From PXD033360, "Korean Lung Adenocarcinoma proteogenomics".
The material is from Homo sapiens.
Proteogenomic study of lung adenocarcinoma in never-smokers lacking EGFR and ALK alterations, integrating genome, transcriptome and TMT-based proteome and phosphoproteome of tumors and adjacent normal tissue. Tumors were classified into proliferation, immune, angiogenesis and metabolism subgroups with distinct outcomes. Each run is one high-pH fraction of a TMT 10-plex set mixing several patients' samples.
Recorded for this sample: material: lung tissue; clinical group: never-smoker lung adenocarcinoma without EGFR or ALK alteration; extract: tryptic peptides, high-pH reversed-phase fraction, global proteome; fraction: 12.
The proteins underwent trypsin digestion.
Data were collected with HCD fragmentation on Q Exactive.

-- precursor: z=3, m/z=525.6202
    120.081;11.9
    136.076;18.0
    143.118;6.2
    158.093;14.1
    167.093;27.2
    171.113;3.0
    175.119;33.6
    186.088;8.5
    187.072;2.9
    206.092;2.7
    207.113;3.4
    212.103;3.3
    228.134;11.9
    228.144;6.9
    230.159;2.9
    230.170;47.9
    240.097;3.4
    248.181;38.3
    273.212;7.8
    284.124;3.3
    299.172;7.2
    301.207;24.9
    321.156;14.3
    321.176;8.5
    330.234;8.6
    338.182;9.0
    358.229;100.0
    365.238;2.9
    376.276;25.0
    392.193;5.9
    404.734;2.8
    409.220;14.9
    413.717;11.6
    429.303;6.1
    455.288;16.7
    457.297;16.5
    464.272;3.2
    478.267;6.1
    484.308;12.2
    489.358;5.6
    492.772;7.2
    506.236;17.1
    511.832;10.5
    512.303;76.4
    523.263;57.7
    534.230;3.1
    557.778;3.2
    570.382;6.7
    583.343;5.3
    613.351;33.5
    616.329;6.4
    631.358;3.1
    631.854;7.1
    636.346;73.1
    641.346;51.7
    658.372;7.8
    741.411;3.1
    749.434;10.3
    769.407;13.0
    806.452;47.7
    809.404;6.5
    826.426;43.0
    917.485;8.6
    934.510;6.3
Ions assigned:
* 175.119 = y1 +R
* 338.182 = y2 +Y
* 409.220 = y3 +A
* 523.263 = y4 +N
* 636.346 = y5 +L
* 749.434 = y6 +L
* 806.452 = y7 +G
* 934.510 = y8 +Q
* 301.207 = b1 +(+229.16)-A
* 358.229 = b2 +G
* 512.303 = b4 +PG
* 641.346 = b5 +E
* 769.407 = b6 +Q
* 826.426 = b7 +G
* 158.093 = y1-NH3
* 321.156 = y2-NH3
* 392.193 = y3-NH3
* 506.236 = y4-NH3
* 917.485 = y8-NH3
* 809.404 = b7-NH3
* 273.212 = a1
* 330.234 = a2
* 484.308 = a4
* 613.351 = a5
* 741.411 = a6
* 143.118 = internal GL-CO
* 171.113 = internal GL
* 186.088 = internal QG
* 187.072 = internal GE
* 212.103 = internal GPG
* 228.134 = internal LN
* 284.124 = internal PGE
* 299.172 = internal QGL
* 136.076 = immonium Y
* 230.170 = tag ion
Top hit: (+229.16)-AGPGEQGLLNAYR
Match probability: 0.99
Other possibilities: nothing close
Modified residues: a TMT 6/10/11-plex tag on the N-terminus
Protein: FERM domain-containing protein 8 (FRMD8, Q9BZ67)
Position in protein: 223-235
Organism: Homo sapiens
Observed mass: 1573.839 Da